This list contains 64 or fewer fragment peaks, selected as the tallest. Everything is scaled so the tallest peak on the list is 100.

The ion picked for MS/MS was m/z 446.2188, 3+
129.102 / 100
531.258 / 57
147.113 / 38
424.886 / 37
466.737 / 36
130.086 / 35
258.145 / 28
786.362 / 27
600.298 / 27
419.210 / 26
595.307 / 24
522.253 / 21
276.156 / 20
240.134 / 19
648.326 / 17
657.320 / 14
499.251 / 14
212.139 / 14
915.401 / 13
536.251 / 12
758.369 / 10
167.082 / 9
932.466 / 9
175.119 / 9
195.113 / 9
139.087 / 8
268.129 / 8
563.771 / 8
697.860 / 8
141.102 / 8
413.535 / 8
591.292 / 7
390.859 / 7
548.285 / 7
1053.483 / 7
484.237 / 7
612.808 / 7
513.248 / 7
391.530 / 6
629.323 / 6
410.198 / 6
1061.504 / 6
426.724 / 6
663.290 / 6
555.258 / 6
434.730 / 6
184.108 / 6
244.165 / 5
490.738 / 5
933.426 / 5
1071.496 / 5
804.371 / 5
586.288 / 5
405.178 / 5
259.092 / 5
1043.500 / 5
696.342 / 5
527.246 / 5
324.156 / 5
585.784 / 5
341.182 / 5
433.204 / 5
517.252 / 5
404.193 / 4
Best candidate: M(ox)KELREEEEK
Match confidence: 99%
Monoisotopic mass: 1335.6340 Da; Matched intensity: 53%; Protein match: Zinc finger matrin-type protein 2 (ZMAT2, Q96NC0); Neutral mass: 1335.635 Da; Stretches of unproven order: K2-E3
Peak assignments: 129.102 y1-18 | 531.258 b8^2+ | 147.113 y1 | 424.886 precursor-64^3+ | 466.737 b7^2+ | 130.086 y1-17 | 258.145 y2-18 | 595.307 y9^2+ | 522.253 b8-18^2+ | 276.156 y2 | 212.139 b2-64 | 932.466 b7 | 410.198 y6^2+ | 1061.504 b8 | 663.290 y5 | 405.178 b3 | 1043.500 b8-18 | 341.182 b3-64

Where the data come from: Organism: Homo sapiens. Recorded for this sample: clinical group: histologically normal; time: adult; material: natural killer cells; extract: SDS-PAGE gel protein fractionation; method: gel fractionation, LTQ Orbitrap Elite; fraction: 18. The protein sample was treated with trypsin for digestion. Fragmentation used: HCD.